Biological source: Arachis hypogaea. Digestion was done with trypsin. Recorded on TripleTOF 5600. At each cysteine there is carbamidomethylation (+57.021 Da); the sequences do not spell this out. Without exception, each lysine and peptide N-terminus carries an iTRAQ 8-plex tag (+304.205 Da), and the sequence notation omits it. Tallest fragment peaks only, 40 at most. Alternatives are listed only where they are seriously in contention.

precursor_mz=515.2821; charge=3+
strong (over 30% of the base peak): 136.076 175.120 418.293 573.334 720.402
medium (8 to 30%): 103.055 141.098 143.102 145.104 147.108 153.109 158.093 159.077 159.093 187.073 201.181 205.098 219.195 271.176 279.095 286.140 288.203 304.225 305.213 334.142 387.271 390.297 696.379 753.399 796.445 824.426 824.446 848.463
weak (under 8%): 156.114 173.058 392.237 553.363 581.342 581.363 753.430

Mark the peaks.
175.120 → y1+
288.203 → y2+
387.271 → y3+
573.334 → y5+
720.402 → y6+
848.463 → y8+
418.293 → b1+
581.363 → b2+
696.379 → b3+
753.399 → b4+
824.446 → b5+
158.093 → y1-NH3+
271.176 → y2-NH3+
390.297 → a1+
553.363 → a2+
796.445 → a5+
159.077 → internal GE-CO
187.073 → internal GE
205.098 → internal FG
279.095 → internal YD
286.140 → internal GEV
334.142 → internal FGE
136.076 → imm(Y)
305.213 → intact tag

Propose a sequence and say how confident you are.
LYDGAFGEVLR - secure